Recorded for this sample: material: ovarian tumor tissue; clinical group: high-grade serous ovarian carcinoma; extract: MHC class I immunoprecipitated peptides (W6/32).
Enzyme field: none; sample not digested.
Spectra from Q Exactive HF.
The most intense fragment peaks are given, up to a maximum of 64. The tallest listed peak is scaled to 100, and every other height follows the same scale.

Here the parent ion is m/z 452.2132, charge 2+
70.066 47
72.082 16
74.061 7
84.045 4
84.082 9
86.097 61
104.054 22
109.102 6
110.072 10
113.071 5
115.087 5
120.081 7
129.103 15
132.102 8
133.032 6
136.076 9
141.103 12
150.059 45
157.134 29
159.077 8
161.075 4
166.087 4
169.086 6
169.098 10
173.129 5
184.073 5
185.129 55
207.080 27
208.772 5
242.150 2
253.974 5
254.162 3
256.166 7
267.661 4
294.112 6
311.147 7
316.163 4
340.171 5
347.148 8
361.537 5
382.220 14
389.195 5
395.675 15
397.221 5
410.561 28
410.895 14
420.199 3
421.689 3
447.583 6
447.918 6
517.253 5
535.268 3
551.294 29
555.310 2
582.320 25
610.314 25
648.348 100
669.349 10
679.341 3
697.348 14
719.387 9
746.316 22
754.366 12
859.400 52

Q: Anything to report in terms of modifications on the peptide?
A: No, there is none to report.

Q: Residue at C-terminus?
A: Methionine (M).

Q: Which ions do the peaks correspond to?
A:
150.059: y1
207.080: y2
294.112: y3
382.220: b4
610.314: b6
697.348: b7
754.366: b8
679.341: b7-H2O
340.171: b7-H2O 2+
582.320: a6
669.349: a7
70.066: P immonium
104.054: M immonium

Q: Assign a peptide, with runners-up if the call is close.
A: RAPGPMSGM 0.98

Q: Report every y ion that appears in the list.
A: y1, y2 and y3.

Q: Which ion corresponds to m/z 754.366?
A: At m/z 754.366 the ion is b8, which denotes the first 8 residues (RAPGPMSG), charge 1+.

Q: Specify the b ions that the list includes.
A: b4, b6, b7 and b8.